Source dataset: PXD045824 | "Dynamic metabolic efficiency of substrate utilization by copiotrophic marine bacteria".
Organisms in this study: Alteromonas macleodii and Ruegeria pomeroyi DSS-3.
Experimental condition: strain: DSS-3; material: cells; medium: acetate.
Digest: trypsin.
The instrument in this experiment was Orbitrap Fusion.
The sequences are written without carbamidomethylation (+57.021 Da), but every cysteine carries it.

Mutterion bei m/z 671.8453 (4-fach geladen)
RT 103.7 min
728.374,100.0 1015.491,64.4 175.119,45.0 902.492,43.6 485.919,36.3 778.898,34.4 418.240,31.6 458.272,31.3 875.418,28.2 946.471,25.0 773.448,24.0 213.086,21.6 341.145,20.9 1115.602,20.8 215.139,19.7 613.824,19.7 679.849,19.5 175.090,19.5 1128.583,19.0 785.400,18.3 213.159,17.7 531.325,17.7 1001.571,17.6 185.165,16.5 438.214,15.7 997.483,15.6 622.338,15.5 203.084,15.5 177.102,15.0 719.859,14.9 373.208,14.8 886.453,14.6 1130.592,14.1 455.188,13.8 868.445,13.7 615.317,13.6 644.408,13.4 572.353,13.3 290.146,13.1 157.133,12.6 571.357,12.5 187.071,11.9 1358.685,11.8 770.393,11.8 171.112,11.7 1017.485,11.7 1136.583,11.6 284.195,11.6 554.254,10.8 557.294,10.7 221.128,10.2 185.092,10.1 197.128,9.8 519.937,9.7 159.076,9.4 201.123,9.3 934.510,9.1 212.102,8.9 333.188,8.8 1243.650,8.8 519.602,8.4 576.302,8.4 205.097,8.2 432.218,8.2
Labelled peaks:
y12(2+) 728.374
b9 1015.491
y1 175.119
y7 902.492
y12(3+) 485.919
y13(2+) 778.898
y3 418.240
y6 773.448
internal-PD 213.086
internal-PDQ 341.145
y9 1115.602
internal-IT 215.139
y10-NH3(2+) 613.824
y11(2+) 679.849
b10 1128.583
b7 785.400
y4 531.325
y8 1001.571
b9-H2O 997.483
y10(2+) 622.338
y12-NH3(2+) 719.859
b8 886.453
internal-PDQN 455.188
b8-H2O 868.445
b11(2+) 615.317
y5 644.408
y2 290.146
internal-GE 187.071
y11 1358.685
y13-NH3(2+) 770.393
internal-LG 171.112
internal-PDQNV 554.254
b5 557.294
internal-PD-CO 185.092
internal-IT-H2O 197.128
y13(3+) M+1 519.937
internal-GE-CO 159.076
y10 1243.650
y13(3+) 519.602
Proposed sequence: KLGEELDTEITPDQNVEELIKDR
Match probability: 99%
Modified residues: none; Elemental formula: C114H190N30O44; Monoisotopic mass: 2683.3552 Da; Precursor mass error: -1.2 ppm; Intensity explained: 70%; Bonds covered: 17 of 22; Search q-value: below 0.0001; From protein: AsmA family protein (SPO0945, Q5LUV7); Position in protein: 607-629; Protein's organism: Ruegeria pomeroyi; Observed mass: 2683.352 Da; Residues whose order the peaks leave open: K1-E5, L6-D7